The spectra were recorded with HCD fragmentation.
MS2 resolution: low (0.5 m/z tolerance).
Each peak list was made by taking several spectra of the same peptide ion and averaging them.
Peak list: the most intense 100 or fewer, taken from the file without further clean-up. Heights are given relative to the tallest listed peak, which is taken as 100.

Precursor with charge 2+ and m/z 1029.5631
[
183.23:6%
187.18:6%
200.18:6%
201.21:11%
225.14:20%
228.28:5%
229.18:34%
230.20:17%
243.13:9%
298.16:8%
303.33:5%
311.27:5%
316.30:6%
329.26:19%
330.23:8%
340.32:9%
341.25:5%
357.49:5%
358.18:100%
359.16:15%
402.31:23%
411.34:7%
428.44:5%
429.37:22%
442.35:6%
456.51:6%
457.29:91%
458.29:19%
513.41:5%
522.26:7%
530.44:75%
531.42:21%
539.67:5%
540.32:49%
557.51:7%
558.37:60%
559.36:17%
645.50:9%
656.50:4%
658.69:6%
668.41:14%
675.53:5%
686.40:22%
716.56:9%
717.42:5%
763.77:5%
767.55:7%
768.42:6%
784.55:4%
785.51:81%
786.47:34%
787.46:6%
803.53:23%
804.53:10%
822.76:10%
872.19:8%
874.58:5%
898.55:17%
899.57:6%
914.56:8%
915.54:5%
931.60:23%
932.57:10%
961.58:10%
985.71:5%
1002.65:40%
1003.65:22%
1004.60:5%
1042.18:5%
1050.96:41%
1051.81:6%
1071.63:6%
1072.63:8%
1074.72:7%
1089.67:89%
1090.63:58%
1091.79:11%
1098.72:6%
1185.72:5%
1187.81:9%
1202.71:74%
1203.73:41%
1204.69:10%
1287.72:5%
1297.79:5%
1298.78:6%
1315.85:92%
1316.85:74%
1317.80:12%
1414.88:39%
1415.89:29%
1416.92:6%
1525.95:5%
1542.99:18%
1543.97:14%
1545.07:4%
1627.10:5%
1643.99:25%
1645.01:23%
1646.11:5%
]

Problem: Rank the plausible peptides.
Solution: {"SLDVTQVLLSAQSADGAVRK": 0.99}

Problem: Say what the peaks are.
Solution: 183.23 [b2-H2O], 201.21 [b2], 298.16 [b3-H2O], 303.33 [y2], 316.30 [b3], 402.31 [y3], 513.41 [y5-NH3], 530.44 [y5], 531.42 [y5 13C], 645.50 [y6], 658.69 [y13^2], 716.56 [y7], 717.42 [y7 13C], 785.51 [y8-H2O], 786.47 [y8-H2O 13C], 803.53 [y8], 804.53 [y8 13C], 822.76 [y16^2], 872.19 [y17^2], 914.56 [y9-NH3], 915.54 [y9-NH3 13C], 931.60 [y9], 932.57 [y9 13C], 1002.65 [y10], 1003.65 [y10 13C], 1071.63 [y11-H2O], 1072.63 [y11-NH3], 1089.67 [y11], 1090.63 [y11 13C], 1185.72 [y12-NH3], 1202.71 [y12], 1203.73 [y12 13C], 1297.79 [y13-H2O], 1298.78 [y13-NH3], 1315.85 [y13], 1316.85 [y13 13C], 1414.88 [y14], 1415.89 [y14 13C], 1525.95 [y15-NH3], 1542.99 [y15], 1543.97 [y15 13C], 1643.99 [y16], 1645.01 [y16 13C]

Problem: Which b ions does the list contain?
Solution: b2 and b3.